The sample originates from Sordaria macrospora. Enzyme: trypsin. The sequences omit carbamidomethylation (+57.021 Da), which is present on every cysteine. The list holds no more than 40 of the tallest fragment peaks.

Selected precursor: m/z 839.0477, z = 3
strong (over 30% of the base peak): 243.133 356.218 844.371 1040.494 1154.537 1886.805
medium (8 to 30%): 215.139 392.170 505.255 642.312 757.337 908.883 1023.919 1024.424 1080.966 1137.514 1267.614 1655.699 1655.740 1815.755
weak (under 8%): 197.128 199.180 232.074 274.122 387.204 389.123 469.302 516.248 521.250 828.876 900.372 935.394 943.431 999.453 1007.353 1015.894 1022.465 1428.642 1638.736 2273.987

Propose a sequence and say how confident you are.
- IELLCACGGNCLNPVSDHIGRC	confident

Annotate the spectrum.
* 197.128 = internal-PV
* 215.139 = a2
* 232.074 = internal-CA
* 243.133 = b2
* 274.122 = internal-LC
* 356.218 = b3
* 387.204 = internal-LLC
* 389.123 = internal-CGGN
* 392.170 = y3
* 469.302 = b4
* 505.255 = y4
* 516.248 = internal-ELLC
* 642.312 = y5
* 757.337 = y6
* 844.371 = y7
* 935.394 = y17-NH3++
* 943.431 = y8
* 1023.919 = y18++
* 1040.494 = y9
* 1137.514 = y10-NH3
* 1154.537 = y10
* 1267.614 = y11
* 1655.740 = y15
* 1815.755 = y16
* 1886.805 = y17

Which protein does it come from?
Uncharacterized protein (SMACR_07978, A0A8S8ZTL5), residues 214 to 235.

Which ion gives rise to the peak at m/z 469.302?
m/z 469.302 is identified as b4, representing the first 4 residues (IELL), charge 1+.

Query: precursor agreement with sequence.
Calculation gives m/z 839.0485, hence an error of -0.9 ppm.

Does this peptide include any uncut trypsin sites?
Total missed: 1 (after R21).